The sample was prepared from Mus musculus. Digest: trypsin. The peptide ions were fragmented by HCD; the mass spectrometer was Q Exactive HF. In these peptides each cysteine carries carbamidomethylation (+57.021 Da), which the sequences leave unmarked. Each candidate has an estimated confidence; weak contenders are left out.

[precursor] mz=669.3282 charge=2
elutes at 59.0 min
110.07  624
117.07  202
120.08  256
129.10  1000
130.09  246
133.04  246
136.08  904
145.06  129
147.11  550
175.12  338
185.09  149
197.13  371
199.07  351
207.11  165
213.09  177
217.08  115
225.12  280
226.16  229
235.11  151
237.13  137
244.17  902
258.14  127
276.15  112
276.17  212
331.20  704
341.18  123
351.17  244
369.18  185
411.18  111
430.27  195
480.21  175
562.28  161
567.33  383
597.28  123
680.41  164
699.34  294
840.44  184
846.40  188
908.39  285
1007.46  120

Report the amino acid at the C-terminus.
That is lysine (K).

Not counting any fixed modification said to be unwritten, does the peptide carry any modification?
Yes, record cyclisation to pyroglutamate on the N-terminus.

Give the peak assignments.
- y1, 147.11
- y2, 244.17
- y3, 331.20
- y4, 430.27
- y5, 567.33
- y6, 680.41
- y7, 840.44
- b2, 225.12
- b4, 369.18
- b8, 908.39
- b9, 1007.46
- y1-18, 129.10
- y1-17, 130.09
- y2-18, 226.16
- b2-18, 207.11
- b4-18, 351.17
- b5-18, 480.21
- a2, 197.13
- a4, 341.18
- int(GS-28), 117.07
- int(GS), 145.06
- int(SP), 185.09
- int(SE-18), 199.07
- int(SE), 217.08
- int(HV), 237.13
- int(LGS), 258.14
- int(CLH), 411.18
- imm H, 110.07
- imm C(cam), 133.04

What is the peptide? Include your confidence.
(pyro)-QLGSECLHVSPK (fairly high)